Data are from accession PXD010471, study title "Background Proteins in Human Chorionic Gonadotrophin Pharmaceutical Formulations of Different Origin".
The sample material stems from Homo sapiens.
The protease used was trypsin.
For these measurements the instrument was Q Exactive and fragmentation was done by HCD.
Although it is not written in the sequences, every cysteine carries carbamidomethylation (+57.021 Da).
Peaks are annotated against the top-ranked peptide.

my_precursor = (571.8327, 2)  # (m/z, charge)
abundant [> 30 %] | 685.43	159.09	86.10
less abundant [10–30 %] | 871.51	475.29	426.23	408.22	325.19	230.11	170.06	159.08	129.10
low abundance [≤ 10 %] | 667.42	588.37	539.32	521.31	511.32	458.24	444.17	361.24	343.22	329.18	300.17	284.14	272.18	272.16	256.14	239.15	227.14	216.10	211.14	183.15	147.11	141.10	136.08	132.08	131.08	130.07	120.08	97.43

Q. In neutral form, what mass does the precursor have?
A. 1141.651 Da, found by subtracting 1.00728 from the m/z and multiplying the difference by 2.

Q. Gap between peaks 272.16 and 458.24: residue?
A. Difference 186.08, in line with tryptophan (W) (residue mass 186.08).

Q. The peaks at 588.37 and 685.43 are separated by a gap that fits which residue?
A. The match is proline (P): gap 97.06, residue mass 97.05.

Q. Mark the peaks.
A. 86.10 imm L/I; 129.10 y1-H2O; 131.08 a2; 147.11 y1; 159.08 b2; 159.09 imm W; 183.15 int(PI-CO); 211.14 int(PI); 216.10 int(NT); 256.14 int(WP-CO); 272.16 b3; 272.18 int(LW-CO); 284.14 int(WP); 300.17 int(LW); 325.19 int(PIN); 343.22 y6++; 361.24 y3; 426.23 int(PINT); 458.24 b4; 475.29 y4; 521.31 y9++; 539.32 int(PINTL); 588.37 y5; 667.42 y6-H2O; 685.43 y6; 871.51 y7

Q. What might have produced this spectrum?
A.
1) TGLWPINTLK	0.99

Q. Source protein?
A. Beta-2-glycoprotein 1 (APOH, P02749), residues 69 to 78.

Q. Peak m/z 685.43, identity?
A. mz=685.43; ion=y6; description=the last 6 residues (PINTLK), charge 1+

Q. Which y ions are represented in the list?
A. y1, y3, y4, y5, y6, y7 and y9.